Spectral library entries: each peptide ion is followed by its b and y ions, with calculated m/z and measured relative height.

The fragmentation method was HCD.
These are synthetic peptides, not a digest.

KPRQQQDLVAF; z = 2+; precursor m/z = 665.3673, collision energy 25
166.086, 6 "y1"; 237.123, 8 "y2"; 441.233, 14 "b7(2+)"; 497.775, 39 "b8(2+)"; 547.309, 100 "b9(2+)";
582.828, 69 "b10(2+)"; 881.459, 6 "b7"; 994.543, 8 "b8"; 1093.611, 8 "b9"

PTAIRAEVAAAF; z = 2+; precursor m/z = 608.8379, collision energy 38
166.086, 100 "y1"; 199.108, 9 "b2"; 237.123, 33 "y2"; 270.145, 4 "b3"; 305.687, 1 "b6(2+)";
308.160, 1 "y3"; 370.208, 34 "b7(2+)"; 383.229, 2 "b4"; 419.743, 39 "b8(2+)"; 455.261, 32 "b9(2+)";
490.780, 4 "b10(2+)"; 539.330, 5 "b5"; 610.367, 2 "b6"; 739.410, 36 "b7"; 834.447, 2 "y8";
838.478, 29 "b8"; 909.515, 44 "b9"; 947.531, 2 "y9"; 980.552, 37 "b10"; 1018.568, 7 "y10";
1051.589, 11 "b11"; 1119.616, 6 "y11"

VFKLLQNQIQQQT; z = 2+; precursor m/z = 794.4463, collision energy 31
120.066, 26 "y1"; 247.144, 32 "b2"; 248.124, 80 "y2"; 375.239, 26 "b3"; 376.183, 49 "y3";
486.287, 14 "b8(2+)"; 488.323, 100 "b4"; 504.241, 29 "y4"; 542.829, 13 "b9(2+)"; 601.407, 75 "b5";
606.859, 13 "b10(2+)"; 617.325, 5 "y5"; 670.888, 23 "b11(2+)"; 729.466, 63 "b6"; 734.917, 8 "b12(2+)";
745.384, 13 "y6"; 843.509, 29 "b7"; 971.567, 74 "b8"; 1084.651, 71 "b9"; 1212.710, 58 "b10";
1340.769, 26 "b11"

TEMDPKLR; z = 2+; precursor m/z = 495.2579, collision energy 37
175.119, 11 "y1"; 231.098, 26 "b2"; 257.179, 19 "y4(2+)"; 288.203, 4 "y2"; 380.213, 2 "y6(2+)";
416.298, 3 "y3"; 513.351, 100 "y4"; 628.378, 9 "y5"; 759.418, 17 "y6"; 888.461, 3 "y7"